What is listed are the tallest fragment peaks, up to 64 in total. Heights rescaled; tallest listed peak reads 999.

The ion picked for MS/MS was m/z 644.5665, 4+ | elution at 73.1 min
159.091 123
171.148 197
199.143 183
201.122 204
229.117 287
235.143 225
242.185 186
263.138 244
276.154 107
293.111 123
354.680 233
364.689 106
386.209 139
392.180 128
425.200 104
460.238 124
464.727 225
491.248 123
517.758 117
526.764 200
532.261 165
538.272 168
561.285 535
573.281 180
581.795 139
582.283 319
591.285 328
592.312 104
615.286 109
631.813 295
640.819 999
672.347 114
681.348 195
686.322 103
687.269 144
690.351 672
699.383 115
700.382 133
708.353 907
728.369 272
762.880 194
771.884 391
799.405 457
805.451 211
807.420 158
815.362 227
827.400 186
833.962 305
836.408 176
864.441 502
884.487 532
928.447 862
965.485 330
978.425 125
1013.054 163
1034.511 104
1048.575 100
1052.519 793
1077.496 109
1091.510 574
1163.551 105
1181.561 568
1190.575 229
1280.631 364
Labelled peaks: 276.154 (y2 +EK); 242.185 (b2 +IK); 728.369 (b7); 364.689 (b7²⁺); 799.405 (b8 +A); 928.447 (b9 +E); 464.727 (b9²⁺); 1091.510 (b10 +Y); 1190.575 (b11 +V); 392.180 (int EYV); 491.248 (int EYVV); 159.091 (immonium W)
Assignment: IKWGDAGAEYVVESTGVFTTM(cam)EK
Reliability: long shot
Competing matches: IKWGDAGAEYVVE(cam)STGVFTTMEK - long shot

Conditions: The sample under study is from Homo sapiens. Protease for the digest: trypsin. Precursors were fragmented using HCD; instrument: Orbitrap Fusion Lumos.